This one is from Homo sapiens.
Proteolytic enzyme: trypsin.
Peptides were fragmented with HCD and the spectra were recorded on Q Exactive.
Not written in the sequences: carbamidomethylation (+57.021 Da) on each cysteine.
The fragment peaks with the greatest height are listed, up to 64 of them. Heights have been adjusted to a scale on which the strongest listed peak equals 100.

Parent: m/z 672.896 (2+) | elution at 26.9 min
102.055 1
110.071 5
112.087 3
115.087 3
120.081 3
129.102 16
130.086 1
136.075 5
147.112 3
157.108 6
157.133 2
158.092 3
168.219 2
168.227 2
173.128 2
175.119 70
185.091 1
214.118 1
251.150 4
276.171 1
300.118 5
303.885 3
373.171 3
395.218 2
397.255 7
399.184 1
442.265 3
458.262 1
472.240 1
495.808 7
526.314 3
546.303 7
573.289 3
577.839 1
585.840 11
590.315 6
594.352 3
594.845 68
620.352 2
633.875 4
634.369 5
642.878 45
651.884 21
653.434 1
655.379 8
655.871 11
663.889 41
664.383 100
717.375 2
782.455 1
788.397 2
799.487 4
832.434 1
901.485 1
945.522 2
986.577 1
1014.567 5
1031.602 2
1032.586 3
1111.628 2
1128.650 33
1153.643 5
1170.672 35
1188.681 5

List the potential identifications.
{"RLFEGNALLRR": "99%"}

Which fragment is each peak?
664.383 [precursor-NH3++] | 175.119 [y1] | 594.845 [y10++] | 663.889 [precursor-H2O++] | 1170.672 [b10] | 585.840 [b10++] | 546.303 [b4] | 157.108 [y1-H2O] | 1014.567 [b9] | 1153.643 [b10-NH3] | 1188.681 [y10] | 799.487 [y7] | 112.087 [imm R-NH3] | 158.092 [y1-NH3] | 120.081 [imm F] | 788.397 [b7] | 986.577 [a9] | 782.455 [y7-NH3] | 102.055 [imm E] | 901.485 [b8]

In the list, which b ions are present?
b4, b7, b8, b9 and b10.

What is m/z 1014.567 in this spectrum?
m/z 1014.567: b9, the first 9 residues (RLFEGNALL), charge 1+.

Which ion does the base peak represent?
For m/z 664.383, the assignment is precursor-NH3++: the whole peptide after loss of ammonia.

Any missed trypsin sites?
After R1 and R10; 2 in total.